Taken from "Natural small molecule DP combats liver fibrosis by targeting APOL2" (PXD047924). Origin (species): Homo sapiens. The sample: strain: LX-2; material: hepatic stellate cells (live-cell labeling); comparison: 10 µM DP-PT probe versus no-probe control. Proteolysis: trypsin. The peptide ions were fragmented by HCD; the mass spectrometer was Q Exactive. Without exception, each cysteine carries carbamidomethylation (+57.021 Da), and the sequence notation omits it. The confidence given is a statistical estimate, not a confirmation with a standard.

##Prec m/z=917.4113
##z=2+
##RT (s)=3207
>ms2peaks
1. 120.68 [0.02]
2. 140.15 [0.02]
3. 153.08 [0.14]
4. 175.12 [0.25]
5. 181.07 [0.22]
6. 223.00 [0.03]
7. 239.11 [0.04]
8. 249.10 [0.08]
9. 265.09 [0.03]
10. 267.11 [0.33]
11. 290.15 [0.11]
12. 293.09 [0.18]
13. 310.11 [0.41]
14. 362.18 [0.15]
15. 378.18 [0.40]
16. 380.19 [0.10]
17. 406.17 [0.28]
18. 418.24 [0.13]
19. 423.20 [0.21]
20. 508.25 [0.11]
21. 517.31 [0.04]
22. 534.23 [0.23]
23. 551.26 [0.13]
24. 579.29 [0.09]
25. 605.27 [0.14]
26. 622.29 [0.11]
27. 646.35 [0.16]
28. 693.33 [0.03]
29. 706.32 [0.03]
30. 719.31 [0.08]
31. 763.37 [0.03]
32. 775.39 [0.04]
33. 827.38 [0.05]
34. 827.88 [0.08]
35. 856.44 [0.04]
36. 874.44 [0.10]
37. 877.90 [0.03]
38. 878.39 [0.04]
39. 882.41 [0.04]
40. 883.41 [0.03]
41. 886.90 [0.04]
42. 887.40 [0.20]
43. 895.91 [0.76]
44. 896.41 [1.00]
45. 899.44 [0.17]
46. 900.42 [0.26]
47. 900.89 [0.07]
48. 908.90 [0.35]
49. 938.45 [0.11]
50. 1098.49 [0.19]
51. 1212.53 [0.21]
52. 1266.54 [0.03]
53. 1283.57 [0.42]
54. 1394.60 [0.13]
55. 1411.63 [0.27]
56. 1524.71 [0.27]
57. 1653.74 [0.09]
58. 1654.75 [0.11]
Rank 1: (+43.01)-HELQANCYEEVKDR
Estimated probability: 90%
Alternatives: none close
Mods: carbamylation on the N-terminus | Formula: C75H116N24O28S | Theoretical neutral mass: 1832.8112 Da | Mass error: -1.7 ppm | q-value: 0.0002 | From protein: Cofilin-1 (CFL1, P23528) | Position in protein: 133-146 | Taxon: Homo sapiens | Precursor neutral mass: 1832.808 Da
Peak assignments:
175.12 y1
290.15 y2
418.24 y3
517.31 y4
646.35 y5
775.39 y6
938.45 y7
1098.49 y8
1212.53 y9
1283.57 y10
1411.63 y11
706.32 y11^2
1524.71 y12
1653.74 y13
827.38 y13^2
181.07 b1
310.11 b2
423.20 b3
551.26 b4
622.29 b5
1266.54 y10-NH3
1394.60 y11-NH3
534.23 b4-NH3
605.27 b5-NH3
719.31 b6-NH3
153.08 a1
908.90 prec-NH3^2
827.88 y13^2 13C
1654.75 y13 13C